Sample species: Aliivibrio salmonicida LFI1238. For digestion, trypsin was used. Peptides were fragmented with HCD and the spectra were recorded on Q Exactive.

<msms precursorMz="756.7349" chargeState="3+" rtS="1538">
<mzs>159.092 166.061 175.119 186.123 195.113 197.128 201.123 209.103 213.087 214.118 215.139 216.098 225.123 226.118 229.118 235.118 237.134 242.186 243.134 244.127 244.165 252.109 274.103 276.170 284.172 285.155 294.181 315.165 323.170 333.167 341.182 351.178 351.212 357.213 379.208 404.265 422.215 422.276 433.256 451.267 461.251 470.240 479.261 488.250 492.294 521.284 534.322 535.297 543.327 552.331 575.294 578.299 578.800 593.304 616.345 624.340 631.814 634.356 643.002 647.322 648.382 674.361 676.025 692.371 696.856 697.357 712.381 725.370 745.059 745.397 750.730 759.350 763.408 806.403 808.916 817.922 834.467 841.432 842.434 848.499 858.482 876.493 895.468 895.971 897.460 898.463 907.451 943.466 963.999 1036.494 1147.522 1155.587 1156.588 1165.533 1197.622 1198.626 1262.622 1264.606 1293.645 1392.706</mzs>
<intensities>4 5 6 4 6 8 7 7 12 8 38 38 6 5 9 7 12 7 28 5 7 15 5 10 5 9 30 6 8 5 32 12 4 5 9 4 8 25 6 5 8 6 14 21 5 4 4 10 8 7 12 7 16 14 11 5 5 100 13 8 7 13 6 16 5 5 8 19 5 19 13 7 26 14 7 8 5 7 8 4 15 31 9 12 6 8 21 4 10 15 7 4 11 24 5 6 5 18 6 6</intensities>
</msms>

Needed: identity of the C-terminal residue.
Lysine (K)

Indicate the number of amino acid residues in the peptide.
The peptide has 20 residues.

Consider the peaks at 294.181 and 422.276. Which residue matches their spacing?
A difference of 128.095 is observed; it matches lysine (K), residue mass 128.095.

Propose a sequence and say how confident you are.
ELVHNVALKVEETGDPDKFK
Reliability: firm, 99%

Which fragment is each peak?
y(2) +FK = 294.18, y(3) +K = 422.28, y(5) +PD = 634.36, y(7) +GD = 806.40, y(8) +T = 907.45, y(9) +E = 1036.49, y(10) +E = 1165.53, y(11) +V = 1264.61, y(12) +K = 1392.71, y(12)^2 = 696.86, y(16)^2 = 895.47, y(17)^2 +H = 964.00, y(17)^3 = 643.00, y(18)^3 +V = 676.03, b(2) +EL = 243.13, b(4) +VH = 479.26, b(5) +N = 593.30, b(6) +V = 692.37, b(7) +A = 763.41, b(8) +L = 876.49, b(10)^2 +KV = 552.33, b(15)^2 = 817.92, y(2)-H2O = 276.17, y(3)-H2O = 404.27, y(5)-H2O = 616.35, y(10)-H2O = 1147.52, b(2)-H2O = 225.12, b(4)-H2O = 461.25, b(5)-H2O = 575.29, b(6)-H2O = 674.36, b(7)-H2O = 745.40, b(8)-H2O = 858.48, b(10)-H2O^2 = 543.33, b(15)-H2O^2 = 808.92, a(2) = 215.14, a(4) = 451.27, a(8) = 848.50, parent-H2O^3 = 750.73, int(NV-CO) = 186.12, int(VE-CO) = 201.12, int(DP) = 213.09, int(NV) = 214.12, int(VE) = 229.12, int(VH) = 237.13, int(LK) = 242.19, int(DK) = 244.13, int(HN) = 252.11, int(TGD) = 274.10, int(NVA) = 285.16, int(PDK) = 341.18, int(VHN) = 351.18, int(KVE) = 357.21, int(HNVA) = 422.22, int(PDKF) = 488.25, y(12)^2 iso1 = 697.36, y(16)^2 iso1 = 895.97